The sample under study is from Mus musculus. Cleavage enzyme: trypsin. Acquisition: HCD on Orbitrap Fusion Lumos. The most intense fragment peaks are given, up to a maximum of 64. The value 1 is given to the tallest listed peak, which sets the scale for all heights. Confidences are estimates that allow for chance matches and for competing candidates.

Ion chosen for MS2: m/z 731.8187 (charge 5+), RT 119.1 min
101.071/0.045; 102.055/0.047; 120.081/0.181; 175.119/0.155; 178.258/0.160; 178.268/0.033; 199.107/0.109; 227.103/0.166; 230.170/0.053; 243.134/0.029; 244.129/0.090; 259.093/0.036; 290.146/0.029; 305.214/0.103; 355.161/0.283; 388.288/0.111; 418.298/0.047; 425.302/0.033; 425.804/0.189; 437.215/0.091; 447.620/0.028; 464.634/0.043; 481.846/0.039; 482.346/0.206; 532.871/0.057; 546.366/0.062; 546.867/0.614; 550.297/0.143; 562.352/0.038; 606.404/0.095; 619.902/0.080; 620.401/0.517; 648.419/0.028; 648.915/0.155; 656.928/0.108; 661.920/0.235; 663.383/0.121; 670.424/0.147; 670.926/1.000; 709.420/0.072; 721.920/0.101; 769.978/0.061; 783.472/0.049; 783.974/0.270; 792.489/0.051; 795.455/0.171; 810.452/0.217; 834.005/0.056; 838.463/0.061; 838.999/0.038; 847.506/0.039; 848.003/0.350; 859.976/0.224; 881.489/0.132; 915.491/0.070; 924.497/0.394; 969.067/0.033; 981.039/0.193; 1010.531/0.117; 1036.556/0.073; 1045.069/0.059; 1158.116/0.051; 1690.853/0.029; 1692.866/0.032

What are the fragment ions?
b6^2+: 670.93
b4^2+: 546.87
b5^2+: 620.40
y12^2+: 924.50
b9^2+: 848.00
int. PEQ: 355.16
b8^2+: 783.97
b6-H2O^2+: 661.92
y11^2+: 859.98
y6: 810.45
b3^2+: 482.35
y13^2+: 981.04
b2^2+: 425.80
imm(F): 120.08
y10^2+: 795.46
int. PE: 227.10
y1: 175.12
y4: 550.30
y7: 881.49
y5: 663.38
y8: 1010.53
int. TP: 199.11
tag ion: 305.21
y9^2+: 721.92
y3: 437.22
y14-NH3^2+: 1036.56
int. EFK[TMTpro]: 709.42
y12-H2O^2+: 915.49
int. EEFK[TMTpro]: 838.46
y14^2+: 1045.07
y16^2+: 1158.12
imm(E): 102.06
b1: 418.30
imm(Q): 101.07
b9-H2O^2+: 839.00
int. K[TMTpro]E: 562.35
int. EE: 259.09
b11^2+: 969.07
int. IE: 243.13
y2: 290.15

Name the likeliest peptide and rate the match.
[TMTpro]-IK[TMTpro]IEFTPEQIEEFK[TMTpro]EAFLLFDR
Conf.: high

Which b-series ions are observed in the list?
b1, b2, b3, b4, b5, b6, b8, b9 and b11.